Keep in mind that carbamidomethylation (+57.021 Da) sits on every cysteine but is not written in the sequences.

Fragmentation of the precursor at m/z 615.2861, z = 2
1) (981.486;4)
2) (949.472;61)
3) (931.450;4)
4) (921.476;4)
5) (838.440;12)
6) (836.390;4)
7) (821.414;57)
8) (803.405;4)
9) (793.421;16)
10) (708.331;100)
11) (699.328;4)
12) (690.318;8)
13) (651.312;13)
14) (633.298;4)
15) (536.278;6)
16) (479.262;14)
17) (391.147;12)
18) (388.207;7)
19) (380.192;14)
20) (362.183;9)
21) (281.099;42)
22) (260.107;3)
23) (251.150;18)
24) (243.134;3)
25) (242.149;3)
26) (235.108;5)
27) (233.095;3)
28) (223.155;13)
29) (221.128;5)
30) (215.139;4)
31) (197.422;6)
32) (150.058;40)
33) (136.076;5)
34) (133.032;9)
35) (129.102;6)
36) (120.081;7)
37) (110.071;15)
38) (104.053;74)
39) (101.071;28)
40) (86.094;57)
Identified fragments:
ion	m/z
y1 +M	150.06
y2 +M	281.10
b2 +HI	251.15
b3 +E	380.19
b4 +V	479.26
b5 +G	536.28
b6 +D	651.31
b7 +G	708.33
b8 +L	821.41
b9 +Q	949.47
y3-H2O	391.15
b3-H2O	362.18
b6-H2O	633.30
b7-H2O	690.32
b8-H2O	803.41
a2	223.16
a8	793.42
a9	921.48
internal IE-CO	215.14
internal LQ	242.15
internal IE	243.13
internal QM	260.11
imm(L/I)	86.09
imm(Q)	101.07
imm(M)	104.05
imm(H)	110.07
Suggested sequence: HIEVGDGLQMM
Confidence in the match: 99%
Monoisotopic mass: 1228.5580 Da
Explained intensity: 88%
Source protein: Proteasome subunit beta type-6 (SMACR_04232, A0A8S8ZPC5)
Location: 238-248
Organism: Sordaria macrospora
Observed mass: 1228.558 Da
Cleavage: one end was not made by the enzyme

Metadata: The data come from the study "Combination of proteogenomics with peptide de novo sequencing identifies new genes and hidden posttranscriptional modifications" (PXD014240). Organism: Sordaria macrospora. Experimental condition: strain: R19027 (wild type); genotype: wild type; genome: PRJNA391581; material: mycelium; time: 7 days; medium: BMM liquid medium; method: trypsin digestion, pH 8. The proteins had been digested by trypsin.